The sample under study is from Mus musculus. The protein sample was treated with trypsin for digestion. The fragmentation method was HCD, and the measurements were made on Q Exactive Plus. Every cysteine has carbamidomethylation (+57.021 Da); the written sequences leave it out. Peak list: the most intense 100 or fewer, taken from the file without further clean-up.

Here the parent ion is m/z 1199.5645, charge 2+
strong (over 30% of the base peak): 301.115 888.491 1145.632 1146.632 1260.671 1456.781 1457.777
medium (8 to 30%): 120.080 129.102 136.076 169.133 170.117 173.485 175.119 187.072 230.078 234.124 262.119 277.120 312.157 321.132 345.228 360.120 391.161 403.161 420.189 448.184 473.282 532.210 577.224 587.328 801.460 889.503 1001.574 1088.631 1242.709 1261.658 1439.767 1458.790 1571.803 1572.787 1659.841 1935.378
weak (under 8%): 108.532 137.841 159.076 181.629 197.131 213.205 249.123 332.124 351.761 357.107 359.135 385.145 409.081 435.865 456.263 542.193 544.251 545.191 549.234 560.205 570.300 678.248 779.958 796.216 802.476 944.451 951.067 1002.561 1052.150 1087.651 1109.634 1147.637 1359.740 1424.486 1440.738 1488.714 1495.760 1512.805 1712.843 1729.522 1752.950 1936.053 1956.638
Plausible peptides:
  ADNFEYSDPVDGSISK[hydroxyisobutyryl]NQGLR | 90%
Calculated monoisotopic mass: 2397.1084 Da | Share of listed intensity explained: 66% | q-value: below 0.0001 | From protein: Phosphoglucomutase-1 (Pgm1, Q9D0F9) | Species: Mus musculus | Precursor neutral mass: 2397.114 Da | Order taken from the database: A1-D2, Y6-S7, G12-S13, G19-L20
Marked peaks:
m/z 120.080: immonium F
m/z 136.076: immonium Y
m/z 159.076: a2
m/z 169.133: internal-PV-CO
m/z 175.119: y1
m/z 187.072: b2
m/z 197.131: internal-PV
m/z 230.078: internal-DN
m/z 234.124: internal-NF-CO
m/z 249.123: internal-FE-CO
m/z 262.119: internal-NF
m/z 277.120: internal-FE
m/z 301.115: b3
m/z 312.157: internal-DPV
m/z 345.228: y3
m/z 391.161: internal-NFE
m/z 420.189: a4
m/z 448.184: b4
m/z 456.263: y4-NH3
m/z 473.282: y4
m/z 549.234: a5
m/z 560.205: b5-NH3
m/z 570.300: y5-NH3
m/z 577.224: b5
m/z 587.328: y5
m/z 801.460: y6
m/z 888.491: y7
m/z 1001.574: y8
m/z 1145.632: y10
m/z 1146.632: y10 isotope
m/z 1147.637: y10 2nd isotope
m/z 1260.671: y11
m/z 1359.740: y12
m/z 1439.767: y13-NH3
m/z 1456.781: y13
m/z 1457.777: y13 isotope
m/z 1458.790: y13 2nd isotope
m/z 1571.803: y14